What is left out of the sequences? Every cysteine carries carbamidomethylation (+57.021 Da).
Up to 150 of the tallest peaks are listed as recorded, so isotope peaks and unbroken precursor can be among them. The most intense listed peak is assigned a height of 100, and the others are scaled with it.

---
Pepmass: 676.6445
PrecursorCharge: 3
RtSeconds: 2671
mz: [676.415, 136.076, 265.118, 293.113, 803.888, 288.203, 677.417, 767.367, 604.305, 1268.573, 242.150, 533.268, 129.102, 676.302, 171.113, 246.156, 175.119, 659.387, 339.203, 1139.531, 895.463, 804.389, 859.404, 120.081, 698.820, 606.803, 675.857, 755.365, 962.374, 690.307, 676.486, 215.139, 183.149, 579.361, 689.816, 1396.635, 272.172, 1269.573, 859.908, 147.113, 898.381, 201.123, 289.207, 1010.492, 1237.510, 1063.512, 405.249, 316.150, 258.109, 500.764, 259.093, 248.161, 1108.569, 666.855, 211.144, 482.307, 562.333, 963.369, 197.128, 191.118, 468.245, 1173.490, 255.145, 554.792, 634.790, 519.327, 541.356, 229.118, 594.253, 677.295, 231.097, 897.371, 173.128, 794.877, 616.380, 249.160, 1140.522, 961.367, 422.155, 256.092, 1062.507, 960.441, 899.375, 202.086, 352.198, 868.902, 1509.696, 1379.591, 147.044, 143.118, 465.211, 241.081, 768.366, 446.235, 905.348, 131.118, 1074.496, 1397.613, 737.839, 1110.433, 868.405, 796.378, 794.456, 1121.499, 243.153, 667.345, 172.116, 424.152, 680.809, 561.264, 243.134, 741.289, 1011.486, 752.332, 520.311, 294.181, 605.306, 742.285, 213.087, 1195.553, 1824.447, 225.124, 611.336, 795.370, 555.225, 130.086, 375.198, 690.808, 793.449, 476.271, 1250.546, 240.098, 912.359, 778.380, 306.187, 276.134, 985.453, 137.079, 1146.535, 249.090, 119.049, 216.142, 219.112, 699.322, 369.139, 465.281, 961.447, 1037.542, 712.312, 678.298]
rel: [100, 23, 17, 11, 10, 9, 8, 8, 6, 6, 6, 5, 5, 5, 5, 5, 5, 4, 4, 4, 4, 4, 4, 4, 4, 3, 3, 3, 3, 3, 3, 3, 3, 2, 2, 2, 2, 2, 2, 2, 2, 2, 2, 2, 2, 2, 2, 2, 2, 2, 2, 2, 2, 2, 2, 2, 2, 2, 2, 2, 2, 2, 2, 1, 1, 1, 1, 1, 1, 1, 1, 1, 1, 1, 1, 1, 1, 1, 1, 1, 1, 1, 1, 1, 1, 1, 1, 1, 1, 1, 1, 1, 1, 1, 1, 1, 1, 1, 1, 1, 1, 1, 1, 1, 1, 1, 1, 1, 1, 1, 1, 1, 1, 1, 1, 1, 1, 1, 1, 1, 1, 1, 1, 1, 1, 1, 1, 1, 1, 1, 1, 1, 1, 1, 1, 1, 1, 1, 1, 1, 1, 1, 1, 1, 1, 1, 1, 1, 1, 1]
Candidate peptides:
#1 YEEPLQEEDKYASAEAR | 99%
Mods: none | Chemical formula: C87H130N22O34 | Organism: Homo sapiens | Measured neutral mass: 2026.912 Da | Order taken from the database: Y1-E2
Marked peaks: 136.076: imm(Y) | 265.118: a2 | 293.113: b2 | 803.888: y14(2+) | 767.367: y7 | 604.305: y6 | 1268.573: y11 | 242.150: internal LQ | 533.268: y5 | 246.156: y2 | 175.119: y1 | 339.203: internal PLQ | 1139.531: y10 | 895.463: y8 | 804.389: y14(2+) 13C | 859.404: y15-H2O(2+) | 698.820: y12(2+) | 755.365: y13(2+) | 690.307: y12-NH3(2+) | 183.149: internal PL-CO | 689.816: y12-H2O(2+) | 1396.635: y12 | 1269.573: y11 13C | 859.908: y15-H2O(2+) 13C | 1010.492: y9 | 258.109: internal QE | 259.093: internal EE | 211.144: internal PL | 468.245: internal EPLQ | 634.790: y11(2+) | 231.097: internal EE-CO | 794.877: y14-H2O(2+) | 422.155: b3 | 868.902: y15(2+) 13C | 241.081: internal EE-H2O | 768.366: y7 13C | 446.235: y4 | 868.405: y15(2+) | 243.153: internal LQ 13C | 561.264: y10-H2O(2+) | 605.306: y6 13C | 375.198: y3 | 690.808: y12-NH3(2+) 13C | 240.098: internal QE-H2O | 137.079: imm(Y) 13C | 699.322: y12(2+) 13C | 712.312: internal PLQEED

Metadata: Sample source (organism): Homo sapiens. Sample details: clinical group: histologically normal; time: adult; material: testis; extract: basic reversed-phase peptide fractionation; method: basic reversed-phase fractionation, LTQ Orbitrap Elite; fraction: 10. Fragmentation was carried out by HCD.